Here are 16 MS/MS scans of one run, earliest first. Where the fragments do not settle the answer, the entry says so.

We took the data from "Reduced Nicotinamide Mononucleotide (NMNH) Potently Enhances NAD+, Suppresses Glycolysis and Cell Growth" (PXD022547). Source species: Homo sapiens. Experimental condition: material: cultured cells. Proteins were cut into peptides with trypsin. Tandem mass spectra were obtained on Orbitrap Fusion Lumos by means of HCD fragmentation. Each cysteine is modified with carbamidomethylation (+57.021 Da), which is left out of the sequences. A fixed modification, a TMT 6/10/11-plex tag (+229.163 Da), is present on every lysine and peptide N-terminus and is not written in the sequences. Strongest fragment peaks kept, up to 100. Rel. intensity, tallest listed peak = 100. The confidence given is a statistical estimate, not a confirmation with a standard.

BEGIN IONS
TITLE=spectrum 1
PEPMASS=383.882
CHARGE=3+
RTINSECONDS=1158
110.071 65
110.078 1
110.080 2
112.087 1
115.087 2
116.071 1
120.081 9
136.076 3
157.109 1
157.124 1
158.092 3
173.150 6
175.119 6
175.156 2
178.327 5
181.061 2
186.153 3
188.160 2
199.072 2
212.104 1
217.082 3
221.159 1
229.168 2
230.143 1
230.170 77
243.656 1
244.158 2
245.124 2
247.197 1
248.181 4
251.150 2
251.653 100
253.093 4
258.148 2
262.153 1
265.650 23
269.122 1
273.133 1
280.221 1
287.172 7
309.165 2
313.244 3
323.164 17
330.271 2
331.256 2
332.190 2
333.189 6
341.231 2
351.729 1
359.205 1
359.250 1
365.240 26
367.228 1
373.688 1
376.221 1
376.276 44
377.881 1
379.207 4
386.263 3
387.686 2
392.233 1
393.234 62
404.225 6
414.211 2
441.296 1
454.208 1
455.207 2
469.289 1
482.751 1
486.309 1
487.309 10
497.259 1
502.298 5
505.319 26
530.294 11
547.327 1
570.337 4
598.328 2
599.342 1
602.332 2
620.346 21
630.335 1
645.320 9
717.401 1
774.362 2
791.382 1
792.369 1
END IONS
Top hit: unknown
Neutral mass: 1148.624 Da

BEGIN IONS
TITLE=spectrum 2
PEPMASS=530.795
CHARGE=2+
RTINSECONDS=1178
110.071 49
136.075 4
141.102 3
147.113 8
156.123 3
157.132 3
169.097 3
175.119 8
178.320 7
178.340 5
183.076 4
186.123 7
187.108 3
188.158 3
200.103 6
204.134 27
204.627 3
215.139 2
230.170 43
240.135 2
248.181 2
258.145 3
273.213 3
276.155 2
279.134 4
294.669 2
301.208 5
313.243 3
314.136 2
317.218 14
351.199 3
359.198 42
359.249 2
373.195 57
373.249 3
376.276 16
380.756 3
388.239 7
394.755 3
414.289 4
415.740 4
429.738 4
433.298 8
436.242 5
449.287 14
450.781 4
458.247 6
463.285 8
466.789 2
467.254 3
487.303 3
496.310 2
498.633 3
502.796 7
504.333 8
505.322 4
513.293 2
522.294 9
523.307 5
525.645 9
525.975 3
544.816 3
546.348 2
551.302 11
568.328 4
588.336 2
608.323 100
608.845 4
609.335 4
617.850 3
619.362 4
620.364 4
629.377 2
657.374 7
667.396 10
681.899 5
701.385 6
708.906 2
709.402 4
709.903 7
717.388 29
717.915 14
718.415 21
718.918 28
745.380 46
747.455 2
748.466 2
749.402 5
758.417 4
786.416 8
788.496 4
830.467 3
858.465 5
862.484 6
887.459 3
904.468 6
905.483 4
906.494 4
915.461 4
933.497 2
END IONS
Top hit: not identified
Neutral mass: 1059.575 Da

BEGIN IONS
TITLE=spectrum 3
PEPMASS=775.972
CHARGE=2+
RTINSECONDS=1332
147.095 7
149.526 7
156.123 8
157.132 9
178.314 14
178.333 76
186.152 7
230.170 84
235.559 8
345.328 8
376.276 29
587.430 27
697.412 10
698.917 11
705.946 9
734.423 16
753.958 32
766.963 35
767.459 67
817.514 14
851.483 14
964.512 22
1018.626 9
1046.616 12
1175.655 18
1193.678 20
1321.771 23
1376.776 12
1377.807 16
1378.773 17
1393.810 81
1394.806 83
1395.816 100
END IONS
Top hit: KTETQEK - weak, 40%
Neutral mass: 1549.929 Da
Explained peaks: 230.170: tag ion, 376.276: y1, 587.430: b1, 734.423: y4, 766.963: p-H2O^2, 767.459: p-NH3^2, 817.514: b3, 964.512: y6, 1018.626: a5, 1046.616: b5, 1175.655: b6

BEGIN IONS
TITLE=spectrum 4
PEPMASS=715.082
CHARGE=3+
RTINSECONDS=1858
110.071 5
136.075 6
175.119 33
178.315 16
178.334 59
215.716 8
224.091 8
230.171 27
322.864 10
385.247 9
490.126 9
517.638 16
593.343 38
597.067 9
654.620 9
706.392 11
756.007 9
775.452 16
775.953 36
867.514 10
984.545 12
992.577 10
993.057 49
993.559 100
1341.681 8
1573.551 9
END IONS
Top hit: not identified
Neutral mass: 2142.224 Da

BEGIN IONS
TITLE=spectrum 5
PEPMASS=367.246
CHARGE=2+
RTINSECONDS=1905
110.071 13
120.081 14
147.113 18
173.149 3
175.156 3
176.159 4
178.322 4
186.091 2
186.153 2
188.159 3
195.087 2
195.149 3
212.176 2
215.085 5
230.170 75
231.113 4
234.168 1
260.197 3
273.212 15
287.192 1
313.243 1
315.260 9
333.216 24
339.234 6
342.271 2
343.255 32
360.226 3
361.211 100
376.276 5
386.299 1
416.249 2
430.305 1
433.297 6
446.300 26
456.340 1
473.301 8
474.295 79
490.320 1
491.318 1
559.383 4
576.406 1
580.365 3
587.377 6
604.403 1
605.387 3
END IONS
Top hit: no reliable match
Neutral mass: 732.477 Da

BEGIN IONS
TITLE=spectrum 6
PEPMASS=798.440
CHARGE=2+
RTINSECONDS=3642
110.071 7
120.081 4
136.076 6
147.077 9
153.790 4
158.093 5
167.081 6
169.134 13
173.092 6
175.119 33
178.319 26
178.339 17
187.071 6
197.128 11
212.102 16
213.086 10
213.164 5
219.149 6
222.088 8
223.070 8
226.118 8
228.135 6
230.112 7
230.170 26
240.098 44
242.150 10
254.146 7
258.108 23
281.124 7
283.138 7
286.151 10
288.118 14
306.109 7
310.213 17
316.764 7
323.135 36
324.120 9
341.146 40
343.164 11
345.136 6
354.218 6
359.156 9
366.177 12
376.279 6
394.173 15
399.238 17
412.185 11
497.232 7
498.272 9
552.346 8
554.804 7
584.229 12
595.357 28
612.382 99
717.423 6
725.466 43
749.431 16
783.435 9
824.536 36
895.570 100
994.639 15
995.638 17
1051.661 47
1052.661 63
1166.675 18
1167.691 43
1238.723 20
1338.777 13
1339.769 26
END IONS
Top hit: none found
Neutral mass: 1594.865 Da

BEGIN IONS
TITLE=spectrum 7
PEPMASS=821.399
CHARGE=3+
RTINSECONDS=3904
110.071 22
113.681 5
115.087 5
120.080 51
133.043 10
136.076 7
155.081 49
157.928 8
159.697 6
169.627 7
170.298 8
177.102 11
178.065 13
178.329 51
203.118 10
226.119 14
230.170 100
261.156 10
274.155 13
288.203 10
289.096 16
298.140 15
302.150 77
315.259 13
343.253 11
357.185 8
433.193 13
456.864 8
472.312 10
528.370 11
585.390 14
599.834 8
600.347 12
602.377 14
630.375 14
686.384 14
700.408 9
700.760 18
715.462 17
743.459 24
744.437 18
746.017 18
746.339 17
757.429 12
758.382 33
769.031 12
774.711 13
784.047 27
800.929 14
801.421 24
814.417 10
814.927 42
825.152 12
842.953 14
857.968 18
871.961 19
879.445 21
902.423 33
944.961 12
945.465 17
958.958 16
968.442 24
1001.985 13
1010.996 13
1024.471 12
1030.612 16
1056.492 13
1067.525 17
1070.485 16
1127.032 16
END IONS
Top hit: no confident match
Neutral mass: 2461.175 Da

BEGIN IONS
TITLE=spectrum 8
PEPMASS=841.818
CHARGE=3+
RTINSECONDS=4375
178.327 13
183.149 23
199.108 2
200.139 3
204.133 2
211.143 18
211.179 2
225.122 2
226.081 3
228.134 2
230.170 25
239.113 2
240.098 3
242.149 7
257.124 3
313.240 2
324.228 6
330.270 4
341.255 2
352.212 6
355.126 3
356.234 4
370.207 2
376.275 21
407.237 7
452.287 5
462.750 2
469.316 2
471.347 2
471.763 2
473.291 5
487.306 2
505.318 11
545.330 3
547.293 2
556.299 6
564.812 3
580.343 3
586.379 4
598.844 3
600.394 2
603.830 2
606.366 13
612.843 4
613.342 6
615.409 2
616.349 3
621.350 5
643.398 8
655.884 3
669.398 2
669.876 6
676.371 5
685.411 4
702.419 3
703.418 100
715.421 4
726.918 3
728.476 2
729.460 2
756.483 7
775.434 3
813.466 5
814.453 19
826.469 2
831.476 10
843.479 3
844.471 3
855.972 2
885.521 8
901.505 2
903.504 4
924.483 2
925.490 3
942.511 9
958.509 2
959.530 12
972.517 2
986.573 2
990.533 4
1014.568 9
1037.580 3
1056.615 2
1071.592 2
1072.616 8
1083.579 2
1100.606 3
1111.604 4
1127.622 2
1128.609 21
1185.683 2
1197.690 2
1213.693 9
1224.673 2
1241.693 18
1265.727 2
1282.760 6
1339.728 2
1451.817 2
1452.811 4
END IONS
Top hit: KHEQM(+15.99)IKEYQEK - very weak, 30%
Neutral mass: 2522.432 Da
Explained peaks: 230.170: tag ion, 376.275: y1, 487.306: y2-H2O, 505.318: y2, 556.299: b5-NH3^2, 564.812: b5^2, 612.843: b6-NH3^2, 616.349: y3-NH3, 621.350: b6^2, 925.490: y5, 1111.604: b5-NH3, 1128.609: b5, 1224.673: b6-NH3, 1241.693: b6, 1265.727: y6-NH3, 1282.760: y6

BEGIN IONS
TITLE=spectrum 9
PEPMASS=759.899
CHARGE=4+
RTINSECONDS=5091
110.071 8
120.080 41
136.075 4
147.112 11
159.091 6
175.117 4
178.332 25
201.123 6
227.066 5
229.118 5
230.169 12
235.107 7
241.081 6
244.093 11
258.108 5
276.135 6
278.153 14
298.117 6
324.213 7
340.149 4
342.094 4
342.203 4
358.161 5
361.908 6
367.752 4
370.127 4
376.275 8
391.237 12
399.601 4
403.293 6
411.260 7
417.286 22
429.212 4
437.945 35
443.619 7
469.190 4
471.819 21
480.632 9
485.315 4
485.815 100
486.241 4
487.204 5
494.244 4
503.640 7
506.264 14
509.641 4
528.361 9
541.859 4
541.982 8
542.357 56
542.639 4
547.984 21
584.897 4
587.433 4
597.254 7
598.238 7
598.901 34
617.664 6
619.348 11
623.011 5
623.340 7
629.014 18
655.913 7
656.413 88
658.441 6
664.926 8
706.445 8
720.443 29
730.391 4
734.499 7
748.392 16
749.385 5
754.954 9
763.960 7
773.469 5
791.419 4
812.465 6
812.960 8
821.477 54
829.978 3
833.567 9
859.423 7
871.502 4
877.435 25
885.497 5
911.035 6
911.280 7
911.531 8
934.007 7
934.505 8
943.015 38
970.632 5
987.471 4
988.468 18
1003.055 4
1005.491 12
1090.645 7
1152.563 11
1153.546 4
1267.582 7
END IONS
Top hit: no peptide assigned
Neutral mass: 3035.567 Da

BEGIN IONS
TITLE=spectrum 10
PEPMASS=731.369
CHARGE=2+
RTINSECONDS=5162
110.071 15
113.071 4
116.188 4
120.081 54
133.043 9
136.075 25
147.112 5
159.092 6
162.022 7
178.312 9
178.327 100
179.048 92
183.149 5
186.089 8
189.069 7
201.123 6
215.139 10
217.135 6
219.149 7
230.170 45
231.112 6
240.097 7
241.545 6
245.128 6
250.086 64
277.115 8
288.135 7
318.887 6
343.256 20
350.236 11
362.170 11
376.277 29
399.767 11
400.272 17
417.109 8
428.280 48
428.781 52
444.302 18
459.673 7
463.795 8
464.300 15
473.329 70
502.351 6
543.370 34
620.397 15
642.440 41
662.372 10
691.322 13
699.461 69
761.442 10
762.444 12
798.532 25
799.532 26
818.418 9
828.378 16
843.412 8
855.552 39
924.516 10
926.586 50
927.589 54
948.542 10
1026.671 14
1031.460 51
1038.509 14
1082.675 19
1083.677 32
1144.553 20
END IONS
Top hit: unknown
Neutral mass: 1460.723 Da

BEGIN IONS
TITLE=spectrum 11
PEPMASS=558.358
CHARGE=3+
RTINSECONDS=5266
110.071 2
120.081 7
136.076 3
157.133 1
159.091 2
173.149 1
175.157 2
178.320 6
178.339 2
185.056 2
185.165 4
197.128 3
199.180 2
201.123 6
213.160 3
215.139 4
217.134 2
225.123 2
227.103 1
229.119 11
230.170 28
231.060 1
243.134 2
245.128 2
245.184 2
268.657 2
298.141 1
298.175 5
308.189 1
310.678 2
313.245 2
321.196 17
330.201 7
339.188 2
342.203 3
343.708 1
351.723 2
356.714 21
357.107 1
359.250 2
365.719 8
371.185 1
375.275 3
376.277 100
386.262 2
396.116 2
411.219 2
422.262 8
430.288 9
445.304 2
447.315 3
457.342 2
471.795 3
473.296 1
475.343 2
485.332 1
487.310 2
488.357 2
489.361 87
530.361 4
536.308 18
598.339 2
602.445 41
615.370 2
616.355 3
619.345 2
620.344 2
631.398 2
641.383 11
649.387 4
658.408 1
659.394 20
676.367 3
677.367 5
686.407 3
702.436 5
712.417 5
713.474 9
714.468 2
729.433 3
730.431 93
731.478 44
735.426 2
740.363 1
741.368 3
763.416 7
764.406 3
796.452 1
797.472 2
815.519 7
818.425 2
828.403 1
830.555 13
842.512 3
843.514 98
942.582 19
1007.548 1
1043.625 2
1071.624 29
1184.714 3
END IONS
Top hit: ALCRLVELLK - moderate, 65%
Neutral mass: 1672.052 Da
Explained peaks: 185.165: internal LV-CO, 201.123: internal VE-CO, 213.160: internal LV, 215.139: internal EL-CO, 225.123: internal EL-H2O, 229.119: internal VE, 230.170: tag ion, 243.134: internal EL, 245.184: y2^2, 342.203: internal LVE, 356.714: b4-H2O^2, 359.250: y1-NH3, 365.719: b4^2, 376.277: y1, 422.262: b5^2, 471.795: b6^2, 489.361: y2, 536.308: b7^2, 602.445: y3, 649.387: b9^2, 702.436: a4, 712.417: b4-H2O, 713.474: y4-H2O, 714.468: y4-NH3, 730.431: b4, 731.478: y4, 815.519: a5, 830.555: y5, 843.514: b5, 942.582: b6, 1043.625: a7, 1071.624: b7, 1184.714: b8

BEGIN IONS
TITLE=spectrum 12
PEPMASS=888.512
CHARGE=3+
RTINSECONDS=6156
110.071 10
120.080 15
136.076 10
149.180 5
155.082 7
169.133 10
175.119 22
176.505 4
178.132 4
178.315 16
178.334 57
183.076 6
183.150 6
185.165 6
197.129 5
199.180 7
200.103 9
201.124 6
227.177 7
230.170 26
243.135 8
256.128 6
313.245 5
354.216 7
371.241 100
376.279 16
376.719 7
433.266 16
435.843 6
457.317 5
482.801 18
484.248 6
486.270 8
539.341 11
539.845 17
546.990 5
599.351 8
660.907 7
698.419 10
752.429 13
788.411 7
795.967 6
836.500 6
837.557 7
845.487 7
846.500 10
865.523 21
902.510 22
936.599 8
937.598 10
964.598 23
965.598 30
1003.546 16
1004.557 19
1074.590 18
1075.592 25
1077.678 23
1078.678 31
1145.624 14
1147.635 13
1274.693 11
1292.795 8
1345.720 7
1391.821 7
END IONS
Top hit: not identified
Neutral mass: 2662.514 Da

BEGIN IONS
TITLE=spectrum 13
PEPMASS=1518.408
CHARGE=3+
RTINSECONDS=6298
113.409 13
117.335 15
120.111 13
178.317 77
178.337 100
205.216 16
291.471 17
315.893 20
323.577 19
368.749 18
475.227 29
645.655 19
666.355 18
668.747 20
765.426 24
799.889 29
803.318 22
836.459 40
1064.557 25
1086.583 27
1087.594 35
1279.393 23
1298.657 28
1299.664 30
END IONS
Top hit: none found
Neutral mass: 4552.202 Da

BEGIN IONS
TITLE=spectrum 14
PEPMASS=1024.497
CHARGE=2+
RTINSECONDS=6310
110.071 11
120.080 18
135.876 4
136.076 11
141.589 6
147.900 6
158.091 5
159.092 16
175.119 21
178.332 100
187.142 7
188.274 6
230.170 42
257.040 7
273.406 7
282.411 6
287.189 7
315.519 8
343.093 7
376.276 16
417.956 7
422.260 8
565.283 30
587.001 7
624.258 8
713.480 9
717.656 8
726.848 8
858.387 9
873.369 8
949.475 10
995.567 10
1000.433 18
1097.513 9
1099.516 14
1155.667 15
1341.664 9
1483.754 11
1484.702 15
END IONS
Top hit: GYDFCQVLQWFAER - moderate, 70%
Neutral mass: 2046.979 Da
Explained peaks: 120.080: imm(F), 136.076: imm(Y), 158.091: y1-NH3, 159.092: imm(W), 175.119: y1, 230.170: tag ion, 287.189: b1, 422.260: a2, 565.283: b3, 949.475: y7, 1000.433: b6, 1099.516: b7

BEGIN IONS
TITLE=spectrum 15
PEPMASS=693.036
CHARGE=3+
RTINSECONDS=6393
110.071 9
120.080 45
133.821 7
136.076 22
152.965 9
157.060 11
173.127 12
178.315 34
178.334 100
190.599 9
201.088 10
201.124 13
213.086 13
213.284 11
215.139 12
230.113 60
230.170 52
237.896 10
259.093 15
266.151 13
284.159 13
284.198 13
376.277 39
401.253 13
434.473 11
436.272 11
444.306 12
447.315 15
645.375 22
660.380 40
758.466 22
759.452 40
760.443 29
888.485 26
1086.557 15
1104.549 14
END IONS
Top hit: unidentified
Neutral mass: 2076.086 Da

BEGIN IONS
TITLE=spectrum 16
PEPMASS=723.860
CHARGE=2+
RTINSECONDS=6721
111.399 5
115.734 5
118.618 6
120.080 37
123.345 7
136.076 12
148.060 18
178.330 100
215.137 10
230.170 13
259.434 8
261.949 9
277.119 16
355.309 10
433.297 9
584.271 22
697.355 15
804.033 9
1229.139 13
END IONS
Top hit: CHGLSGSCALR - weak, 45%
Neutral mass: 1445.705 Da
Explained peaks: 230.170: tag ion, 584.271: b3, 697.355: b4